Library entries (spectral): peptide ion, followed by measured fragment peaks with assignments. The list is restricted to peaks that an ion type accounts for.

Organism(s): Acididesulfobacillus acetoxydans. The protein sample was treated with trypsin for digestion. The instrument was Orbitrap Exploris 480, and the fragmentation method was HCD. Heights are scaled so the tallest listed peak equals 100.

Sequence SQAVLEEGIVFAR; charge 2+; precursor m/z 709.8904
101.072 13 imm Q
120.082 38 imm F
143.119 15 internal AV-CO
171.114 13 internal AV
175.120 23 y1
199.073 9 b2-NH3
216.099 86 b2
246.159 9 y2
287.137 90 b3
358.211 14 a4
386.205 22 b4
492.294 20 y4
605.374 11 y5
662.404 34 y6
701.384 16 parent-NH3(2+)
791.441 46 y7
920.487 69 y8
1033.578 100 y9
1132.651 36 y10
1203.675 51 y11
Conf.: 99%